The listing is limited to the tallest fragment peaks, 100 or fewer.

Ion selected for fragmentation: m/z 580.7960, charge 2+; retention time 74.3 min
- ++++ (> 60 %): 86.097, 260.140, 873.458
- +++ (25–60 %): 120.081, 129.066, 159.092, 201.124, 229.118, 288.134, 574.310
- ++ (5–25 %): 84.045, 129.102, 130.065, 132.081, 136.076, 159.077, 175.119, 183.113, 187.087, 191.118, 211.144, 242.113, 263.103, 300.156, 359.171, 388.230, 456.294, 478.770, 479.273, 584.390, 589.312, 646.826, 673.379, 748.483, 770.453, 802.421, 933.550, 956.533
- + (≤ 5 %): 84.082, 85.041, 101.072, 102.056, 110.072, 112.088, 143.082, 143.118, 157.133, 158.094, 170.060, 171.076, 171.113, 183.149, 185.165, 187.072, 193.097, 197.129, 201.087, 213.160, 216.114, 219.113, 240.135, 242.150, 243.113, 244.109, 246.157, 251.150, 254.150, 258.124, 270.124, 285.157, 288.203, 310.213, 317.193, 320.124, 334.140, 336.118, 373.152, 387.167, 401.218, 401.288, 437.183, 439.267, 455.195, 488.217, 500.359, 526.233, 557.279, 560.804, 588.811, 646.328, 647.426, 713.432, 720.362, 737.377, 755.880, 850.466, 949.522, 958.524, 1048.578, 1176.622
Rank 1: TWAEVWAAAR (prob. 0.99)
Mods: none
Molecular formula: C54H77N15O14
Error: +0.0 ppm
Share of listed intensity explained: 35%
Species: Paracoccus denitrificans
Residues the ladder does not order: T1-W2
Marked peaks: 873.458: y8+, 260.140: a2+, 288.134: b2+, 574.310: y5+, 159.092: W immonium, 175.119: y1+, 802.421: y7+, 673.379: y6+, 388.230: y4+, 359.171: b3+, 84.045: E-H2O immonium, 317.193: y3+, 488.217: b4+, 557.279: y5-NH3+, 158.094: y1-NH3+, 246.157: y2+, 270.124: b2-H2O+, 112.088: R-NH3 immonium, 102.056: E immonium, 387.167: int. WAE
Further peaks fit a co-eluting peptide: LDAFDGYWGEKPALR (3+, m/z 579.96): 229.118: b2+, 288.203: y2+, 300.156: b3+, 456.294: y4+, 584.390: y5+, 713.432: y6+, 770.453: y7+, 956.533: y8+, 1176.622: y10+

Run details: Material from Paracoccus denitrificans PD1222 was analysed. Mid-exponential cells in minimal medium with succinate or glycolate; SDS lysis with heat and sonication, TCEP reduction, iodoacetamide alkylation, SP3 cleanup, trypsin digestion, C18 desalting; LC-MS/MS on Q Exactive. Recorded for this sample: strain: PD1222; material: cells; time: mid-exponential phase; extract: SDS lysate, tryptic peptides (SP3). Digestion of the proteins employed trypsin. Data were collected on Q Exactive.